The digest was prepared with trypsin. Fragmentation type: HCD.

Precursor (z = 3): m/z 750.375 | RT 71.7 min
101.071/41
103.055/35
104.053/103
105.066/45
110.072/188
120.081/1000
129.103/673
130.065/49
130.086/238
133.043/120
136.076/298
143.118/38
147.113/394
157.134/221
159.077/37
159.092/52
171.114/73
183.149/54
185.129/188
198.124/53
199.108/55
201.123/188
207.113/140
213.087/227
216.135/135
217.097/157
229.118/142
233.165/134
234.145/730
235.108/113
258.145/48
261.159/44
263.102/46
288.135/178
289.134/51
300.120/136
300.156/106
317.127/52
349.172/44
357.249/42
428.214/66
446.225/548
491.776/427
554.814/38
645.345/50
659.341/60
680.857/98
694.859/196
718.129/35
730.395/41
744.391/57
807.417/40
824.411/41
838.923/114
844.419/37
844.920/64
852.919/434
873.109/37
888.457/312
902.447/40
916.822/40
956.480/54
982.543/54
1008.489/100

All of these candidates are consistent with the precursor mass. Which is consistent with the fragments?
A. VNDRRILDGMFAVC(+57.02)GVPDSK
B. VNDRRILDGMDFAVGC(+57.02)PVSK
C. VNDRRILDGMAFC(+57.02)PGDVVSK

Result: A, VNDRRILDGMFAVC(+57.02)GVPDSK.

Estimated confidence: 0.99
Interpreted peaks:
104.053 → immonium M
120.081 → immonium F
129.103 → y1-H2O
130.086 → y1-NH3
133.043 → immonium C(cam)
143.118 → internal-AV-CO
147.113 → y1
171.114 → internal-AV
201.123 → internal-LD-CO
213.087 → internal-PD
216.135 → y2-H2O
229.118 → internal-LD
234.145 → y2
300.120 → internal-PDS
317.127 → internal-VC(+57.02)G
349.172 → y3
428.214 → y4-H2O
446.225 → y4
491.776 → b8(2+)
659.341 → b11(2+)
694.859 → b12(2+)
744.391 → b13(2+)
824.411 → b14(2+)
852.919 → b15(2+)
902.447 → b16(2+)
982.543 → b8
1008.489 → b18(2+)